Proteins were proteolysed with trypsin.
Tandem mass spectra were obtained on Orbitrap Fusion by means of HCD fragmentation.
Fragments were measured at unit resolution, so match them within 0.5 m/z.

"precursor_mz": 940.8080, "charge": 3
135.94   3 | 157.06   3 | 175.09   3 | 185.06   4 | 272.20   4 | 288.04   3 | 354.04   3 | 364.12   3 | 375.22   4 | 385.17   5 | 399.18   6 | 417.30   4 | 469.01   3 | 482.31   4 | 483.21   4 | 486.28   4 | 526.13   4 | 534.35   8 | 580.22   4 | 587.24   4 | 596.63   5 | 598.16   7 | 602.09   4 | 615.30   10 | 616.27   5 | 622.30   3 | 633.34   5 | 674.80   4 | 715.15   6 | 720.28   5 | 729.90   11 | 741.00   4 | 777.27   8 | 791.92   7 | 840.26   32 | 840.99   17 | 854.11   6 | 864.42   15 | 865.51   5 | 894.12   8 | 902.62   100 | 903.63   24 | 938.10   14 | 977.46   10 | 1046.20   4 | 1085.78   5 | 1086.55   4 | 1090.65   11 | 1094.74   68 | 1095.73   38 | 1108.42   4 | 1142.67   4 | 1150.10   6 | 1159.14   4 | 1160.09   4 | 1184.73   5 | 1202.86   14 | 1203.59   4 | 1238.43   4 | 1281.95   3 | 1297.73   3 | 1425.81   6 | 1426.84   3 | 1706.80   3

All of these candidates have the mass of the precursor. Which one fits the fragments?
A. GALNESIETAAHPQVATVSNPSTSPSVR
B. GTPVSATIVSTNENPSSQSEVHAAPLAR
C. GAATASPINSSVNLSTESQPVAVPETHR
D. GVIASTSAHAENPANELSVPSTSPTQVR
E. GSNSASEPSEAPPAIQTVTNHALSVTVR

The answer is E.

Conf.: secure
Fragment ions:
175.09  y(1)+
375.22  y(3)+
1297.73  y(12)+
1425.81  y(13)+
902.62  y(17)++
938.10  y(18)++
1046.20  y(20)++
1094.74  y(21)++
1159.14  y(22)++
1202.86  y(23)++
1238.43  y(24)++
1281.95  y(25)++
417.30  b(5)+
633.34  b(7)+
157.06  y(1)-H2O+
864.42  y(8)-H2O+
1085.78  y(21)-H2O++
399.18  b(5)-H2O+
486.28  b(6)-H2O+
615.30  b(7)-H2O+
1426.84  y(13)+ isotope